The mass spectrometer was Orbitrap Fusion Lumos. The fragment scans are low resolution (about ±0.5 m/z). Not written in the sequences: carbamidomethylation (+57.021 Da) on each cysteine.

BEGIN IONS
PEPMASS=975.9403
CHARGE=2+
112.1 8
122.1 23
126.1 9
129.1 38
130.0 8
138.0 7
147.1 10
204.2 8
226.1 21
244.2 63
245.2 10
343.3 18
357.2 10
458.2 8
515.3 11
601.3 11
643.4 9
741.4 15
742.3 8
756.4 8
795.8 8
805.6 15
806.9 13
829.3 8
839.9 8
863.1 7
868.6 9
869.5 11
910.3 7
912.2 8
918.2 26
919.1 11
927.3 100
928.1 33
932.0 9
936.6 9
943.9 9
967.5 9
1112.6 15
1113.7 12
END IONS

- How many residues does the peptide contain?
  A total of 17 residues.

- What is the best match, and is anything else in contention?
  KLDEDAS[Phospho]PNEEKGDVPK
Posterior probability: 99%

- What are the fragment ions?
  y1 at 147.1, y2 at 244.2, y3 at 343.3, y5 at 515.3, y6 at 643.4, y10 at 1112.6, y16++ at 912.2, b3 at 357.2, b5 at 601.3, y1-H2O at 129.1, y2-H2O at 226.1, y16-H3PO4++ at 863.1, b7-H3PO4 at 741.4, b15-H3PO4++ at 805.6, parent-H3PO4++ at 927.3, b7-H3PO4 isotope at 742.3, y10 isotope at 1113.7

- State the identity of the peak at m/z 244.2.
  You are looking at y2 at m/z 244.2, which corresponds to the last 2 residues (PK), charge 1+.

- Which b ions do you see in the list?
  b3 and b5.